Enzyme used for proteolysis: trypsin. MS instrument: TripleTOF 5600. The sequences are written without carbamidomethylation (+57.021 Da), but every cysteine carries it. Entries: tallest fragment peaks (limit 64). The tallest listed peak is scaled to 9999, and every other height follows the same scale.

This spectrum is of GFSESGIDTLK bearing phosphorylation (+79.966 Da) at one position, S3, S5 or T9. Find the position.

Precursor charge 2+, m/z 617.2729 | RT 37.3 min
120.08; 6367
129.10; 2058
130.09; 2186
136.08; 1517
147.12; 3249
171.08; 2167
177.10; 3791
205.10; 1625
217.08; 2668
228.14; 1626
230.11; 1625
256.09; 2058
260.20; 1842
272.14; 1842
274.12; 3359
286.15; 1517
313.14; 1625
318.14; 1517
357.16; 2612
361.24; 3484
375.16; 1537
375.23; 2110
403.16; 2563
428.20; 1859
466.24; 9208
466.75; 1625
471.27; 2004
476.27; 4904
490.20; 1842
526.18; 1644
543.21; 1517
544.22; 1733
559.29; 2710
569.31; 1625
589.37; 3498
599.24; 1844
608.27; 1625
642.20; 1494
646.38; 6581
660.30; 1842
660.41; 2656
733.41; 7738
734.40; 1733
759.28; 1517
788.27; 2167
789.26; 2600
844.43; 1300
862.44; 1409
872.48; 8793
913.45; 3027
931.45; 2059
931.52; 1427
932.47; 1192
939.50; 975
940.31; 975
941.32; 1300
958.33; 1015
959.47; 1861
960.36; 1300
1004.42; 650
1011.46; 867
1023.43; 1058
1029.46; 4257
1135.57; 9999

S3 is the modified position, so the peptide reads GFS(ph)ESGIDTLK. y7 at 733.41 and y8 at 862.44 will fit S3 but will not fit S5. Evidence: y4 at 476.27, y6 at 646.38 and y7 at 733.41. Fits S3. Does not fit T9.

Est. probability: 0.99
Identified fragments:
ion	m/z
immonium F	120.08
y1-H2O	129.10
y1-NH3	130.09
a2	177.10
b2	205.10
y2	260.20
b3-H3PO4	274.12
y3	361.24
b4-H3PO4	403.16
y9-H3PO4^2+	466.24
y4	476.27
b5-H3PO4	490.20
precursor-H2O^2+	608.27
y6	646.38
b7-H3PO4	660.30
y7	733.41
y8-H2O	844.43
y8	862.44
y9-H2O	1011.46
y9	1029.46